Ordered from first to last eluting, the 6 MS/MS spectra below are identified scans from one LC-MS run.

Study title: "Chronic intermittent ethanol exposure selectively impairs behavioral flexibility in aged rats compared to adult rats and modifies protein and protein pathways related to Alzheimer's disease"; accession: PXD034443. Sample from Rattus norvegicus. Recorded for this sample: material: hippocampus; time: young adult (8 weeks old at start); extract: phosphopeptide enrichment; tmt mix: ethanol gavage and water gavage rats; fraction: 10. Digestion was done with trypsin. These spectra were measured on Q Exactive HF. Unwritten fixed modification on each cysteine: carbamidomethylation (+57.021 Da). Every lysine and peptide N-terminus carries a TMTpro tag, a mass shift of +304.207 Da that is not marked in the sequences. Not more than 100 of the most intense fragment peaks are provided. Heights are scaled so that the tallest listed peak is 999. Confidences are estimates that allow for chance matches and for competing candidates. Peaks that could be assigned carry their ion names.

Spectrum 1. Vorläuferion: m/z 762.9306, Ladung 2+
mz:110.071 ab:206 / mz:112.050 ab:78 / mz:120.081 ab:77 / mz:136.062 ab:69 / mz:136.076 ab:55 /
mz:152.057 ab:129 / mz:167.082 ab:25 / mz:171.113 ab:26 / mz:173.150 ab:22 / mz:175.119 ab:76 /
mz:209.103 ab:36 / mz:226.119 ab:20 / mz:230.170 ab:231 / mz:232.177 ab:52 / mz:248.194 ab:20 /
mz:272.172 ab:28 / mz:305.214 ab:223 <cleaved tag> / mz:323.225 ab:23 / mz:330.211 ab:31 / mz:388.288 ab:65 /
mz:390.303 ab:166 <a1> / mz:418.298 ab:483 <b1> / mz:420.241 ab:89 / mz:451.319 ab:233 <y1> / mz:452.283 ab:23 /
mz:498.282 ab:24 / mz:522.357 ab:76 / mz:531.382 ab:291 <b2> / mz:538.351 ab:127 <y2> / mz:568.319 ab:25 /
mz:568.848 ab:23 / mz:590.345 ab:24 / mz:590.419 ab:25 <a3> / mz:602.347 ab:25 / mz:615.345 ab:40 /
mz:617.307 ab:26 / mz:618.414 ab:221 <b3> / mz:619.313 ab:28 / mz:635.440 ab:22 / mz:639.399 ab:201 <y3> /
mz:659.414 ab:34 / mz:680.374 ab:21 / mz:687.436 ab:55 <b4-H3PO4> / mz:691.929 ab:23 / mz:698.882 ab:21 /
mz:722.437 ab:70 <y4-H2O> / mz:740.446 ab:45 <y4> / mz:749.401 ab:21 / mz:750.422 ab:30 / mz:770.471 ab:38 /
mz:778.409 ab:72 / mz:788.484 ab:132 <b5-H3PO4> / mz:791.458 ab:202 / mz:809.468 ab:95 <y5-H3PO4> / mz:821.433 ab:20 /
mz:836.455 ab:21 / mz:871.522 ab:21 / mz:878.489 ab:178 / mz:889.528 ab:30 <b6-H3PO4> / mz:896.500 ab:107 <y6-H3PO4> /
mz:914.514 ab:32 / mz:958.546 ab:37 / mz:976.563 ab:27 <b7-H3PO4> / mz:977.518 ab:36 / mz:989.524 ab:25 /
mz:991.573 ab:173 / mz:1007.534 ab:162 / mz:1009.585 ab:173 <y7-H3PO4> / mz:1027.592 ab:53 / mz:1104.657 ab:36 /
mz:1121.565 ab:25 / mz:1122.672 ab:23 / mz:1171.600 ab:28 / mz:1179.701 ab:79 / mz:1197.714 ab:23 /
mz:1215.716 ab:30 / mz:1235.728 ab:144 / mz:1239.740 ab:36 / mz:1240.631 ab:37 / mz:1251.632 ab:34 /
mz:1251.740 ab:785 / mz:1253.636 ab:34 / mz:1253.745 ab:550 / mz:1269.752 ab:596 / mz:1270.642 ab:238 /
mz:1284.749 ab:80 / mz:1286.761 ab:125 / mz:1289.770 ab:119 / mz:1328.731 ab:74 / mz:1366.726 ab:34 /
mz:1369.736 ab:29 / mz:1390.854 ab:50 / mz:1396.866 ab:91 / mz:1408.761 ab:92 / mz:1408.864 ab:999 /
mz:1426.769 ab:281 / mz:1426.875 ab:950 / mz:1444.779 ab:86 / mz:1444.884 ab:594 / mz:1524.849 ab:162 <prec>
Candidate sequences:
  ILSS(ph)TTSK | high
Mods: phosphorylation on S4; Intensity explained: 24%

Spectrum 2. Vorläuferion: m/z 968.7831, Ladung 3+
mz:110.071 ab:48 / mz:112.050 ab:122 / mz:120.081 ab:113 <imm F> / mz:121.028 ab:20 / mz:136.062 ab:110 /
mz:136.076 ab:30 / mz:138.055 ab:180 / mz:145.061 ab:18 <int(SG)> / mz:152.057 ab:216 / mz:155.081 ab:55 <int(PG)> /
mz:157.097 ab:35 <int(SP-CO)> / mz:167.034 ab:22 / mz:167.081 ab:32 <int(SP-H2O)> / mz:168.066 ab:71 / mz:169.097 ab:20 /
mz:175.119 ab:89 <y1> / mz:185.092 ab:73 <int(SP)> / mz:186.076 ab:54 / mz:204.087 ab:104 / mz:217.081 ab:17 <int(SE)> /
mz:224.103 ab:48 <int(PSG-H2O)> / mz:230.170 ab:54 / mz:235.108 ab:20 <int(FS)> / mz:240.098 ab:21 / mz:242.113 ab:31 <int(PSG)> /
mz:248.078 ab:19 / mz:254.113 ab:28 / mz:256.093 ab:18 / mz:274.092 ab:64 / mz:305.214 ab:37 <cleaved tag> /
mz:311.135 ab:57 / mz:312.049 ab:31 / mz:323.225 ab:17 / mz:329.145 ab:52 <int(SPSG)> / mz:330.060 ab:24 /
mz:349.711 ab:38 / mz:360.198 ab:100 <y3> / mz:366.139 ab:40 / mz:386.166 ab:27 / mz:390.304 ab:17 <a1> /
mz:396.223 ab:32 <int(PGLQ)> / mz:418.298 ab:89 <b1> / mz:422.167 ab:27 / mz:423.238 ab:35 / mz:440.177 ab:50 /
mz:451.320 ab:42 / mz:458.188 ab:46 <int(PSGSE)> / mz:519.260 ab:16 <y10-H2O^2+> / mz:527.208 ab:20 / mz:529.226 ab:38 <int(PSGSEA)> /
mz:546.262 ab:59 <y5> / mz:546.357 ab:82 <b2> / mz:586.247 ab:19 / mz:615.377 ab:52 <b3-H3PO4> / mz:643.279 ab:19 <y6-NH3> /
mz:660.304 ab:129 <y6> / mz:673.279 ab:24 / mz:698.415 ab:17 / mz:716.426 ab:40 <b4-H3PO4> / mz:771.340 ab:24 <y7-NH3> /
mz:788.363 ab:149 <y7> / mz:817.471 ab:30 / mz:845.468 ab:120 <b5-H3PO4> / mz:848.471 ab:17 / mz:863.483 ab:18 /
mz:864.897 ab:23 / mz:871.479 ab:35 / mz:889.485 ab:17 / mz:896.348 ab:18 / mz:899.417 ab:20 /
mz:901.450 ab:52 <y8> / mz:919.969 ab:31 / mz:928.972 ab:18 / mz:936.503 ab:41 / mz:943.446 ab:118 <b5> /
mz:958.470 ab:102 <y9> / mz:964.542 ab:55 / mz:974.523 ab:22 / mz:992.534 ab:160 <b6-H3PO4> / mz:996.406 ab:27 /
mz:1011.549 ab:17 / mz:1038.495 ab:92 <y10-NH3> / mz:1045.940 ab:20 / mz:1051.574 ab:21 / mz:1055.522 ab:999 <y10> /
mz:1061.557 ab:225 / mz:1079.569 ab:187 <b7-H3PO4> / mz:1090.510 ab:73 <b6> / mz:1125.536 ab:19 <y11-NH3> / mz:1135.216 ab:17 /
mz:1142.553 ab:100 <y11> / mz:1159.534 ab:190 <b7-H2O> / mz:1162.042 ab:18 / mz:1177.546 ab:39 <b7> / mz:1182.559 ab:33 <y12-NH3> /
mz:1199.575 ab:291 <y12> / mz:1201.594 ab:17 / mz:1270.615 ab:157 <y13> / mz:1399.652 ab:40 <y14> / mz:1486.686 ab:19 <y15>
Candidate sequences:
  LQS(ph)TEFSPSGSEAGSPGLQNGEGQR | high
  LQST(ph)EFSPSGSEAGSPGLQNGEGQR | very low
Too few site-determining ions to place the modification firmly.
Mods: phosphorylation on S3; Intensity explained: 64%

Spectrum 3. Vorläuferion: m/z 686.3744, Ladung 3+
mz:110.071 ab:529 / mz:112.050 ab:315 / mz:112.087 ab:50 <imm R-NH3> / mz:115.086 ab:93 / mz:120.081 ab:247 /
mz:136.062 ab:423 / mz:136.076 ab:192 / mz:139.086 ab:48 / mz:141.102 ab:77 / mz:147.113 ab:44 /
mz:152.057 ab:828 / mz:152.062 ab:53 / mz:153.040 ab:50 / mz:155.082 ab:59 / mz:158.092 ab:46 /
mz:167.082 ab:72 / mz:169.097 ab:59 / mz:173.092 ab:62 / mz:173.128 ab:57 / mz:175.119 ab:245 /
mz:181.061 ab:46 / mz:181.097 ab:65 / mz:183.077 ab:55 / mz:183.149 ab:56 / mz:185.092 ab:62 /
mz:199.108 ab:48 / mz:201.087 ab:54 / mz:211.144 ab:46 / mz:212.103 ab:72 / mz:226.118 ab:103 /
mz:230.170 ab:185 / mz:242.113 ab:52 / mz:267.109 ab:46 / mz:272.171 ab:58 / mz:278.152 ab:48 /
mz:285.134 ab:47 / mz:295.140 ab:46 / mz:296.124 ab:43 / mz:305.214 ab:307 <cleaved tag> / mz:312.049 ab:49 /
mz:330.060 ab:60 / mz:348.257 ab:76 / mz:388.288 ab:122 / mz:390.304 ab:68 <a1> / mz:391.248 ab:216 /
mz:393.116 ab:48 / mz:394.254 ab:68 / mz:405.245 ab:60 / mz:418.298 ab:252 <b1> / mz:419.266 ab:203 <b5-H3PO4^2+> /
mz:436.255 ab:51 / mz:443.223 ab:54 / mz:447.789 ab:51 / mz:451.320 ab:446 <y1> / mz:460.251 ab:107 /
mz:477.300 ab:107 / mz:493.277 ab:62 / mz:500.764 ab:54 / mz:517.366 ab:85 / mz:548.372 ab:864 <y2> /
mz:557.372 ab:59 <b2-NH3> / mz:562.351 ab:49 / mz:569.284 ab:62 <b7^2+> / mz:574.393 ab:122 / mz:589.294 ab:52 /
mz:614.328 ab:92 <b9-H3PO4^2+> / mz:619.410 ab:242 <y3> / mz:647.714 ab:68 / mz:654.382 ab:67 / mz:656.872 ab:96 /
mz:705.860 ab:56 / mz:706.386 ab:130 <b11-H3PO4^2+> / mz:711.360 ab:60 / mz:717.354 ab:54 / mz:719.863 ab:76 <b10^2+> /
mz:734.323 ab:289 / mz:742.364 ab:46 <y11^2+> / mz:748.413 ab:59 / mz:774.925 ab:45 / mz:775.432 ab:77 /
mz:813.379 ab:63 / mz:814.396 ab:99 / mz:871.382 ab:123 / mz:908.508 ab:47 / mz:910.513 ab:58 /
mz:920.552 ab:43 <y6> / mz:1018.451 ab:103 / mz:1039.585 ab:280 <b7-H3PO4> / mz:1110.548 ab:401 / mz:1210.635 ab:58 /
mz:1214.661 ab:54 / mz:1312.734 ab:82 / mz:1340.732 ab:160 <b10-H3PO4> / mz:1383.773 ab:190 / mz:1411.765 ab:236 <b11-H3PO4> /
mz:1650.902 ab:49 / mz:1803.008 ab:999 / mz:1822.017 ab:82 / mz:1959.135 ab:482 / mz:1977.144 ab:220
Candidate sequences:
  LRPPS(ph)SDMGLAPK | high
Mods: phosphorylation on S5; Intensity explained: 26%

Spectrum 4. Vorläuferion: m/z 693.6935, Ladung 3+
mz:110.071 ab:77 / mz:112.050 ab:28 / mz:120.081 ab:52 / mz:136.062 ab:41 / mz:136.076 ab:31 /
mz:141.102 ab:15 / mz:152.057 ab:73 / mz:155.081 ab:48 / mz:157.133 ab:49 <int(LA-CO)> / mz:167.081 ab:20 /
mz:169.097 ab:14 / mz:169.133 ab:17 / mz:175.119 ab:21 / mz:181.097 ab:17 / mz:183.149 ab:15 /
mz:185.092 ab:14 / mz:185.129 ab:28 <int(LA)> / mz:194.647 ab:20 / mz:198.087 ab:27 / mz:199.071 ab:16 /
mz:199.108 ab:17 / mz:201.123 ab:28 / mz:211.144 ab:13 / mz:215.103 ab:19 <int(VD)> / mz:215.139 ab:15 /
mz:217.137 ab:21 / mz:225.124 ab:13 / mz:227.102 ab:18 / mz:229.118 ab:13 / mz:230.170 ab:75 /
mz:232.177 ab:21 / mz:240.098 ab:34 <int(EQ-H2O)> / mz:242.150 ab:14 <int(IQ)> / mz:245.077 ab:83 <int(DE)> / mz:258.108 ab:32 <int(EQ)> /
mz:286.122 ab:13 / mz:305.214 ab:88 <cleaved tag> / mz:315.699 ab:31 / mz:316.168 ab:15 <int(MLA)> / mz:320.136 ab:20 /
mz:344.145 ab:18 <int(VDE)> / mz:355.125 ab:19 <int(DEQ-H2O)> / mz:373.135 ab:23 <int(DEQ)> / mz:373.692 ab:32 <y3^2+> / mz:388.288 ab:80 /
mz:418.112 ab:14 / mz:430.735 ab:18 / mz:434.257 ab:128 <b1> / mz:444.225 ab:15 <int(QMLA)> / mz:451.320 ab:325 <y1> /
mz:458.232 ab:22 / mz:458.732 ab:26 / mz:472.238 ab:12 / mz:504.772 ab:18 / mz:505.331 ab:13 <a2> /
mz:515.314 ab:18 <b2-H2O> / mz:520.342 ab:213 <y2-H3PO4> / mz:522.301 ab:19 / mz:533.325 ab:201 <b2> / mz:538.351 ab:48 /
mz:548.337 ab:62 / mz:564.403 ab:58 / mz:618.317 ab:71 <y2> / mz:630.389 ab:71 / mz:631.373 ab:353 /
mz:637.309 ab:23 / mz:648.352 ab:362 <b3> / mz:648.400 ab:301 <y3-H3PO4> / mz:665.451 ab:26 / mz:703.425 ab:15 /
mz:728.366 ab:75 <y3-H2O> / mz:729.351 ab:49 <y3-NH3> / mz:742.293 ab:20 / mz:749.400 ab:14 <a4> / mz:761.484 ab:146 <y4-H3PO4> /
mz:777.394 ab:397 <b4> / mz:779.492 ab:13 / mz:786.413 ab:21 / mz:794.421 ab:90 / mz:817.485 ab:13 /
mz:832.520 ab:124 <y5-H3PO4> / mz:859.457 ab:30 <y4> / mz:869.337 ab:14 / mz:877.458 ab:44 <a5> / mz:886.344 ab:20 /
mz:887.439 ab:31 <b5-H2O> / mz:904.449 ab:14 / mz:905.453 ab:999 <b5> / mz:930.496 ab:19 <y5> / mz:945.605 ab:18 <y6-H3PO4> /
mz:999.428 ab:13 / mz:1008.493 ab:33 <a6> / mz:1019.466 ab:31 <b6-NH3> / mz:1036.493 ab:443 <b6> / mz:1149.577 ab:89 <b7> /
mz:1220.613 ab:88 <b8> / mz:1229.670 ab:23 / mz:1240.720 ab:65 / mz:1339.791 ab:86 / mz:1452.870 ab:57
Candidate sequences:
  EVDEQMLAIQS(ph)K | very high
Mods: phosphorylation on S11; Intensity explained: 69%

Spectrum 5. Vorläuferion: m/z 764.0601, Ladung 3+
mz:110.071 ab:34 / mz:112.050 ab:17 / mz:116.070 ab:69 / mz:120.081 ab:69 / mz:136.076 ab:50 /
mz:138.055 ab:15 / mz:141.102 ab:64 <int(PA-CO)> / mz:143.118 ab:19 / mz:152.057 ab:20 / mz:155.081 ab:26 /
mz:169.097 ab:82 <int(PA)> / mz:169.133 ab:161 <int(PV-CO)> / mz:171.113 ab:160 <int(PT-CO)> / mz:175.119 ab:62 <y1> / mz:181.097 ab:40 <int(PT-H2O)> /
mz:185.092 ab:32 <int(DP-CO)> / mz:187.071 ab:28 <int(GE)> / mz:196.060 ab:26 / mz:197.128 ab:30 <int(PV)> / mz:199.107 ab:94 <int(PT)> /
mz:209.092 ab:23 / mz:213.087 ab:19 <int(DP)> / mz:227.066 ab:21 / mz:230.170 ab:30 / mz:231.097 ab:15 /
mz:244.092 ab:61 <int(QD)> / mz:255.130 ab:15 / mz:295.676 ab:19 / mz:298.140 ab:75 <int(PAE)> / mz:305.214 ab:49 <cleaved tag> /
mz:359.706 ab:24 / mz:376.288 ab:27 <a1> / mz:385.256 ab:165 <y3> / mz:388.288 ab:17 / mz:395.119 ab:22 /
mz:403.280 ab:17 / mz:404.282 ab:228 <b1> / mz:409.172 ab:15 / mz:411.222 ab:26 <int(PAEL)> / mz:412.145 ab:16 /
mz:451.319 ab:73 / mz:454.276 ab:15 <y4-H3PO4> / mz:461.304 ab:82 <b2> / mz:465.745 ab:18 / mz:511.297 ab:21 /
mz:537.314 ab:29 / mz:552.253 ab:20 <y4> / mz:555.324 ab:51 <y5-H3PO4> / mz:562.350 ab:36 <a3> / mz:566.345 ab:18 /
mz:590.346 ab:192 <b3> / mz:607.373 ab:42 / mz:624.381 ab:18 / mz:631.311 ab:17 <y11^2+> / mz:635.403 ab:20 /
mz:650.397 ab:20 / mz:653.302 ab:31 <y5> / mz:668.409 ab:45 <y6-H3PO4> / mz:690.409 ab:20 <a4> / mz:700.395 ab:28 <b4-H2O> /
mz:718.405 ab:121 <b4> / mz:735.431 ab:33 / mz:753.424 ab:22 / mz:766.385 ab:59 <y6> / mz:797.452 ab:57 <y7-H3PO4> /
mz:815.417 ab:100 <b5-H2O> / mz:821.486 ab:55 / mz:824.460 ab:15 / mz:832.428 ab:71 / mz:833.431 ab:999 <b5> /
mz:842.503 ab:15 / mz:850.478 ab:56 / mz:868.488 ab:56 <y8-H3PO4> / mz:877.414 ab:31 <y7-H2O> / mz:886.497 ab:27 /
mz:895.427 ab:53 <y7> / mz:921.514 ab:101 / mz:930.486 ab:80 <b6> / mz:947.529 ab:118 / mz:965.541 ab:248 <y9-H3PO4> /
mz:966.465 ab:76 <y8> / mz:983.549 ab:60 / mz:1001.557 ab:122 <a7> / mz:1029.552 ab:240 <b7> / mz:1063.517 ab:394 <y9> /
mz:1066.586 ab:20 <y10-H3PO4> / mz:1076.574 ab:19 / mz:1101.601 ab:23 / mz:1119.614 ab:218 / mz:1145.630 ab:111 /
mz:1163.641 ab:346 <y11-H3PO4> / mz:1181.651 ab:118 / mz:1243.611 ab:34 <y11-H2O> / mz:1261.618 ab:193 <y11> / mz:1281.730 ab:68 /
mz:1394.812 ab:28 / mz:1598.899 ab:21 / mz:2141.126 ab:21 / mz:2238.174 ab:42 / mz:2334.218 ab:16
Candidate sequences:
  VGEQDPVPTPAELTS(ph)PIR | very high
Mods: phosphorylation on S15; Intensity explained: 71%

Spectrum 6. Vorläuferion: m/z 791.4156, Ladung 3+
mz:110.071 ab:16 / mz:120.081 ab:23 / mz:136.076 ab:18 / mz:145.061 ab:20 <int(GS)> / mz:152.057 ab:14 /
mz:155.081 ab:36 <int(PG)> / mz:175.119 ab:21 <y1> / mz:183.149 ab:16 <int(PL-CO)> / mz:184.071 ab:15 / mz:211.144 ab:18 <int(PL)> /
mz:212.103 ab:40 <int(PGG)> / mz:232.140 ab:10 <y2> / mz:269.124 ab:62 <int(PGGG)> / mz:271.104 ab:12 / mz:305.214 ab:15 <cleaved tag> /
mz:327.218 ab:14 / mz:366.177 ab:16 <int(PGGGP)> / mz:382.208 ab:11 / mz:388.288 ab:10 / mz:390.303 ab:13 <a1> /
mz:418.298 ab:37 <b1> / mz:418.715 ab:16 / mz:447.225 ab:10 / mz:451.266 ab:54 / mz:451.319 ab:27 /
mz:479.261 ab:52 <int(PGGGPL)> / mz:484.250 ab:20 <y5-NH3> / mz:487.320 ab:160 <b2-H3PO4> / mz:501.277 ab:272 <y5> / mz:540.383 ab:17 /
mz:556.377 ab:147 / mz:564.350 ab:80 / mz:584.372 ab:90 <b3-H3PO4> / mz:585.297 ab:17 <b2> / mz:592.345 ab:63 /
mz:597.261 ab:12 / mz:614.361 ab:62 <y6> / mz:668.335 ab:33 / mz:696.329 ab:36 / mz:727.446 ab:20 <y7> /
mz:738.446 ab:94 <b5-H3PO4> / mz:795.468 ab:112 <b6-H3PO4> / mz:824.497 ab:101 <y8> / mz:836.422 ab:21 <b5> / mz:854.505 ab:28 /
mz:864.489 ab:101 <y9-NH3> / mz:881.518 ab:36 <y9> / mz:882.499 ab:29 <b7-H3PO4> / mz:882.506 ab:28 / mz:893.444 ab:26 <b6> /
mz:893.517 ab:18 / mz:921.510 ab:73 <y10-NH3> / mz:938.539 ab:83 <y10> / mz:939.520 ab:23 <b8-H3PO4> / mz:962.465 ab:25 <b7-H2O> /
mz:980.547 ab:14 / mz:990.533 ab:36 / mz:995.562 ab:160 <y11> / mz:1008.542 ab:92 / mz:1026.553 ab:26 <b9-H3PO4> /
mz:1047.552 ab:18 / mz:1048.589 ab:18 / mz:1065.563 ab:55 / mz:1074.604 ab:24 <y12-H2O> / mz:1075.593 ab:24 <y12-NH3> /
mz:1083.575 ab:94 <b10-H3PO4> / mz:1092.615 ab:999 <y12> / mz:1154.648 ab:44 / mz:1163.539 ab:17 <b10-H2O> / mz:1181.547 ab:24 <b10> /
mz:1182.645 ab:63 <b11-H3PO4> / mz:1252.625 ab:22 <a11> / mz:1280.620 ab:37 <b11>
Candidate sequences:
  LS(ph)PPGGSGSGVPGGGPLLPTAGR | very high
Mods: phosphorylation on S2; Intensity explained: 77%